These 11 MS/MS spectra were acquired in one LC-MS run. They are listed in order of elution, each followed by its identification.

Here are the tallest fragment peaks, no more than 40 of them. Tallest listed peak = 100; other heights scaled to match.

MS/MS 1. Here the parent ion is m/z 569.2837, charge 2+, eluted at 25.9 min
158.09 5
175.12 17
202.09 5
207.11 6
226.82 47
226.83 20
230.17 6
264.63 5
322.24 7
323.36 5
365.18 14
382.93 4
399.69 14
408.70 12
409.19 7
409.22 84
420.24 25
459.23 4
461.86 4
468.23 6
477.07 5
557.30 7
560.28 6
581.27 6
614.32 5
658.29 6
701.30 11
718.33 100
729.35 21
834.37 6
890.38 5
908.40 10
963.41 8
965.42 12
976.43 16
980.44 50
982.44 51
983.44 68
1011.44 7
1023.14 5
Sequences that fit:
- [+304.2071]-DHGDSFR, probability 99%
Fragment ions: y1 (175.12) | y3 (409.22) | y5 (581.27) | y6 (718.33) | b1 (420.24) | b2 (557.30) | b3 (614.32) | b4 (729.35) | b4^2+ (365.18) | b5^2+ (408.70) | y1-NH3 (158.09) | y6-NH3 (701.30) | b5-H2O^2+ (399.69) | prec-H2O^2+ (560.28)

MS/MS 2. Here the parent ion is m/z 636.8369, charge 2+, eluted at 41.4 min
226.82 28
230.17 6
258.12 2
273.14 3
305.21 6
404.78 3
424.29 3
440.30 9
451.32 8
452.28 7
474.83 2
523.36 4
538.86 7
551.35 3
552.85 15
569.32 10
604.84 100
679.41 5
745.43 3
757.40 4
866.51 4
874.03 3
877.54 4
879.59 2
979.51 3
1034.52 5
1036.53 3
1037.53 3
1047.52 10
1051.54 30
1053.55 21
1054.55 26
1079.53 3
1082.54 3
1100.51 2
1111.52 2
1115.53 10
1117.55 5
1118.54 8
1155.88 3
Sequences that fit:
- [+304.2071]-FVQTNM[+15.9949]GR, probability 90%
Fragment ions: b1 (452.28) | b2 (551.35) | b3 (679.41) | y7-CH4SO (757.40) | a1 (424.29) | a2 (523.36) | prec-CH4SO^2+ (604.84) | cleaved tag (305.21)

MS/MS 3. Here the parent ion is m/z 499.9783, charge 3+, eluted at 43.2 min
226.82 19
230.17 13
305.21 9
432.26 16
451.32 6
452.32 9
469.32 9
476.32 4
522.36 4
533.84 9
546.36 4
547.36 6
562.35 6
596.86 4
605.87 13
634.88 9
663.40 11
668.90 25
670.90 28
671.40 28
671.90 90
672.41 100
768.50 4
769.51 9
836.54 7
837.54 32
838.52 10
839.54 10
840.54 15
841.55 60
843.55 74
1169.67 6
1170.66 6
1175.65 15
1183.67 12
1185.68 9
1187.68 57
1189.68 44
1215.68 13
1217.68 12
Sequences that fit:
- [+304.2071]-SLK[+304.2071]EGSIR, probability 90%
Fragment ions: y4 (432.26) | b3^2+ (469.32) | b4^2+ (533.84) | b5^2+ (562.35) | b6^2+ (605.87) | b6-H2O^2+ (596.86) | cleaved tag (305.21)

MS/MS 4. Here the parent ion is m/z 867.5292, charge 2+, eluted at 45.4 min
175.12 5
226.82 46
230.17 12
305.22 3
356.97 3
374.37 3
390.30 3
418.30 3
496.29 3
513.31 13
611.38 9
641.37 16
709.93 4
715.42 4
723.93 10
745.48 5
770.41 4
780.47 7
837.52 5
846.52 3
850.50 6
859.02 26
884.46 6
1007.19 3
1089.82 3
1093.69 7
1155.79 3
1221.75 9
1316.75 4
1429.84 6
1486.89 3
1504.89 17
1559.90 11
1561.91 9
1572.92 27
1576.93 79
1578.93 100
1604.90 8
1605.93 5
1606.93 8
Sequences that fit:
- [+304.2071]-LK[+304.2071]NEQPQIR, probability 99%
Fragment ions: y1 (175.12) | y4 (513.31) | y5 (641.37) | y6 (770.41) | y7 (884.46) | y8 (1316.75) | b1 (418.30) | b4 (1093.69) | b5 (1221.75) | b5^2+ (611.38) | b7^2+ (723.93) | b8^2+ (780.47) | y4-NH3 (496.29) | b7-NH3^2+ (715.42) | a1 (390.30) | prec-NH3^2+ (859.02) | cleaved tag (305.22)

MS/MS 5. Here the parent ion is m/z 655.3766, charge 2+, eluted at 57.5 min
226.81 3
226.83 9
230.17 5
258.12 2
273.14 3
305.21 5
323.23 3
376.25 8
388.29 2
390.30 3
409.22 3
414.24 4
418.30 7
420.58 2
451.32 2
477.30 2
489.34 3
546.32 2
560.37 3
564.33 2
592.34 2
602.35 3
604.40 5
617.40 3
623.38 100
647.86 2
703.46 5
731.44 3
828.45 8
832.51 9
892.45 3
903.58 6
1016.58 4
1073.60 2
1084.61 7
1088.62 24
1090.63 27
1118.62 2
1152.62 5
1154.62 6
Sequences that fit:
- [+304.2071]-ISVVEVM[+15.9949]GR, probability 90%
Fragment ions: y8 (892.45) | b1 (418.30) | b3 (604.40) | b4 (703.46) | b5 (832.51) | y4-CH4SO (414.24) | y8-CH4SO (828.45) | a1 (390.30) | prec-CH4SO^2+ (623.38) | cleaved tag (305.21)

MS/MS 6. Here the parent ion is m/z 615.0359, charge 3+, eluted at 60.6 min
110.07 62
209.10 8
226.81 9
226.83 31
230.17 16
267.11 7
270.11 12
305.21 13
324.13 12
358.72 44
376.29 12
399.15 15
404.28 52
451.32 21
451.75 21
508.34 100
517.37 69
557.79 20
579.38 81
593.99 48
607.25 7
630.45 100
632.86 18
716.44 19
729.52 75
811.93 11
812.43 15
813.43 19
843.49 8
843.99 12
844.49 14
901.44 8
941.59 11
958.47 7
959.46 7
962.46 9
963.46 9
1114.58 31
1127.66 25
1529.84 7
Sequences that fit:
- [+304.2071]-VIIVPDGEHAGK[+304.2071], probability 99%
Fragment ions: y1 (451.32) | y2 (508.34) | y3 (579.38) | y4 (716.44) | y4^2+ (358.72) | y6^2+ (451.75) | y8 (1114.58) | y8^2+ (557.79) | b1 (404.28) | b2 (517.37) | b3 (630.45) | b4 (729.52) | b6 (941.59) | b8 (1127.66) | b9^2+ (632.86) | a1 (376.29) | internal-HA (209.10) | internal-EH (267.11) | internal-PDG (270.11) | internal-GEH (324.13) | internal-PDGE (399.15) | internal-PDGEHA (607.25) | H immonium (110.07) | cleaved tag (305.21)

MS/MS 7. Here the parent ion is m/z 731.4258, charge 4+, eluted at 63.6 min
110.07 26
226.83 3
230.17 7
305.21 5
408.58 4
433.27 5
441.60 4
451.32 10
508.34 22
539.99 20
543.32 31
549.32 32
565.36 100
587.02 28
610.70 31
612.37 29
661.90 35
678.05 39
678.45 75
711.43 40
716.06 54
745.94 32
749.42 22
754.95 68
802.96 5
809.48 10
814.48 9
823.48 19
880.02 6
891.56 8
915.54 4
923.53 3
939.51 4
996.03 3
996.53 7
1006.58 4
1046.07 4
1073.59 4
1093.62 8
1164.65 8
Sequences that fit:
- [+304.2071]-QATK[+304.2071]GEVVSHIASDNVLGGK[+304.2071], probability 99%
Fragment ions: y1 (451.32) | y2 (508.34) | y3 (565.36) | y4 (678.45) | y6 (891.56) | y7 (1006.58) | y8 (1093.62) | y9 (1164.65) | b1 (433.27) | b6^2+ (612.37) | b7^2+ (661.90) | b8^2+ (711.43) | b9^2+ (754.95) | b10^2+ (823.48) | b10^3+ (549.32) | b11^2+ (880.02) | b11^3+ (587.02) | b12^2+ (915.54) | b12^3+ (610.70) | b14^3+ (678.05) | b15^2+ (1073.59) | b15^3+ (716.06) | b9-H2O^2+ (745.94) | b10-H2O^2+ (814.48) | H immonium (110.07) | cleaved tag (305.21)

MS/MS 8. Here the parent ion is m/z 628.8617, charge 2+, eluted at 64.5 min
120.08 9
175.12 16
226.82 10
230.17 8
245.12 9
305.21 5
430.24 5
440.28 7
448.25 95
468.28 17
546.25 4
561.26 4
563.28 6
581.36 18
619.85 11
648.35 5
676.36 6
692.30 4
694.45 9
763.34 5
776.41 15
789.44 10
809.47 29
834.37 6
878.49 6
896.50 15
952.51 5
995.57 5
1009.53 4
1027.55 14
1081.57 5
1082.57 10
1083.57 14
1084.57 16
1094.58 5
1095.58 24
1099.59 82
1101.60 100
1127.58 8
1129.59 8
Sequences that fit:
- [+304.2071]-YLLDSVSR, probability 99%
Fragment ions: y1 (175.12) | y4 (448.25) | y5 (563.28) | y6 (676.36) | y7 (789.44) | b1 (468.28) | b2 (581.36) | b3 (694.45) | b4 (809.47) | b5 (896.50) | b6 (995.57) | y2-NH3 (245.12) | y4-H2O (430.24) | y5-NH3 (546.25) | b5-H2O (878.49) | a1 (440.28) | prec-H2O^2+ (619.85) | cleaved tag (305.21)
Probably co-isolated: [+304.2071]-VDEAGFEAAMEEQR, 3+, precursor 629.30. Ions: y4 (561.26) | b3 (648.35) | y5 (692.30) | y6 (763.34) | b5 (776.41) | y7 (834.37)

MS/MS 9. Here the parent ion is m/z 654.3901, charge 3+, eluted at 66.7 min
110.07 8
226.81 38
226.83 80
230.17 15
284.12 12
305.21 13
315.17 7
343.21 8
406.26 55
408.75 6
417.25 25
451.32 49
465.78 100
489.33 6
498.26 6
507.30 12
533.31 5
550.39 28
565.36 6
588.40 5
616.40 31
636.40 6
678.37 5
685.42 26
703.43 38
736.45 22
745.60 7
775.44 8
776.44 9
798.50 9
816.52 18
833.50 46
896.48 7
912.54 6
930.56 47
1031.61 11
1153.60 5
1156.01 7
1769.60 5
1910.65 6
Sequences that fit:
- [+304.2071]-TPLSLNTPPGEVK[+304.2071], probability 99%
Fragment ions: y1 (451.32) | y2 (550.39) | y4 (736.45) | y5 (833.50) | y5^2+ (417.25) | y6^2+ (465.78) | b1 (406.26) | b3 (616.40) | b4 (703.43) | b5 (816.52) | b6 (930.56) | b7 (1031.61) | y7-H2O^2+ (507.30) | b4-H2O (685.42) | b5-H2O (798.50) | b6-H2O (912.54) | a3 (588.40) | internal-PGE (284.12) | internal-SLN (315.17) | cleaved tag (305.21)

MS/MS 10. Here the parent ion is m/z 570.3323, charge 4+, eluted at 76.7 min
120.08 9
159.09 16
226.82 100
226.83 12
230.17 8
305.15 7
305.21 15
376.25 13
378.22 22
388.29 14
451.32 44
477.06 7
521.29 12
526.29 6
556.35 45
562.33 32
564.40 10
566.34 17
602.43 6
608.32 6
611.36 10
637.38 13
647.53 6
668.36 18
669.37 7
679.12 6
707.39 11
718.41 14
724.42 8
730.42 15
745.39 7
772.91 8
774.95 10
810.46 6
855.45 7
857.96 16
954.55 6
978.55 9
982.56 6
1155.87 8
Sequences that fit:
- [+304.2071]-AWPALVDERDSVAIK[+304.2071], probability 99%
Fragment ions: y1 (451.32) | y2 (564.40) | y8^2+ (611.36) | y10^2+ (718.41) | y11^2+ (774.95) | y12^2+ (810.46) | b1 (376.25) | b2 (562.33) | b4 (730.42) | b11^2+ (772.91) | b13^2+ (857.96) | W immonium (159.09) | cleaved tag (305.21)

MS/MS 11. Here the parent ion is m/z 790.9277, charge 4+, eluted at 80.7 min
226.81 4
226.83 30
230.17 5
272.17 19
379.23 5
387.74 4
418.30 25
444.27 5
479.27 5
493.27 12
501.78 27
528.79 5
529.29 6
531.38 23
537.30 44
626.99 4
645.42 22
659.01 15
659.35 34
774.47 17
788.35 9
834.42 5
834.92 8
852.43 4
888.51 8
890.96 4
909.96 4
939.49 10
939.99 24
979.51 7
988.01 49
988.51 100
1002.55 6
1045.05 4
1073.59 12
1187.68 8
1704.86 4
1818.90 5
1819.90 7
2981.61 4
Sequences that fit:
- [+304.2071]-LLNENNALPPLANFK[+304.2071]DESGNEPR, probability 99%
Fragment ions: y2 (272.17) | y7 (788.35) | y12^2+ (834.42) | y13^2+ (890.96) | y14^2+ (939.49) | y15^2+ (988.01) | y15^3+ (659.01) | b1 (418.30) | b2 (531.38) | b3 (645.42) | b4 (774.47) | b5 (888.51) | b6 (1002.55) | b7 (1073.59) | y15-NH3^2+ (979.51) | y15^3+ iso1 (659.35) | y12^2+ iso1 (834.92) | y15^2+ iso1 (988.51)

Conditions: The digesting enzyme was trypsin. What were the spectra measured on? Orbitrap Fusion Lumos.